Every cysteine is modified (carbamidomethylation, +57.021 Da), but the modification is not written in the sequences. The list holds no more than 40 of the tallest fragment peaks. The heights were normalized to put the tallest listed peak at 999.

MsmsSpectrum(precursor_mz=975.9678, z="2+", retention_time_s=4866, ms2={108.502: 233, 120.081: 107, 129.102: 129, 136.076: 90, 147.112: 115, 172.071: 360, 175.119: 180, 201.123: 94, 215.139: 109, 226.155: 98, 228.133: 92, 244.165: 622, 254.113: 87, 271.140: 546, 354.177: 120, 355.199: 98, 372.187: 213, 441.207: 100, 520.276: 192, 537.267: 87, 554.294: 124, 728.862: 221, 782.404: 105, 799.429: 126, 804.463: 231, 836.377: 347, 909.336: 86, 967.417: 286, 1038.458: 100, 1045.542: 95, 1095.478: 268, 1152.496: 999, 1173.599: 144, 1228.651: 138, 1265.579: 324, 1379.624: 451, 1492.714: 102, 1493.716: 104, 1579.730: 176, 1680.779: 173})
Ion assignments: immonium F at 120.081 | y(1)-18 at 129.102 | y(1) at 147.112 | b(2) at 172.071 | int VT at 201.123 | y(2)-18 at 226.155 | int LN at 228.133 | y(2) at 244.165 | b(3)-17 at 254.113 | b(3) at 271.140 | b(4)-18 at 354.177 | y(3)-18 at 355.199 | b(4) at 372.187 | b(5)-18 at 441.207 | y(4) at 520.276 | b(6)-18 at 554.294 | b(8)-17 at 782.404 | b(8) at 799.429 | y(8) at 836.377 | y(9) at 967.417 | y(10) at 1038.458 | y(11) at 1095.478 | y(12) at 1152.496 | y(13) at 1265.579 | y(14) at 1379.624 | y(15) at 1492.714 | y(15) iso1 at 1493.716 | y(16) at 1579.730 | y(17) at 1680.779
Possible peptides:
1. NGVTSLNLGGAMGGSDFEPK (confident)
Error: +2.9 ppm
Matched intensity: 80%
Cleavages seen: 14 of 19
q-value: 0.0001
Stretches of unproven order: N1-G2, G13-D16, F17-E18

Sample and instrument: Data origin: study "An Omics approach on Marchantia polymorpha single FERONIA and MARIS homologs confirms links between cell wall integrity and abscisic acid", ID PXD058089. Derived from Marchantia polymorpha. Conditions of this sample: run type: fraction series; material: thallus with rhizoids; pooled conditions: Tak-1, Tak-2, Mpfer-1, Mpmri-1; extract: strong cation exchange fractionation; fraction: SCX fraction 5. Proteins were proteolysed with trypsin. Spectra were acquired by HCD fragmentation; the instrument was Q Exactive Plus.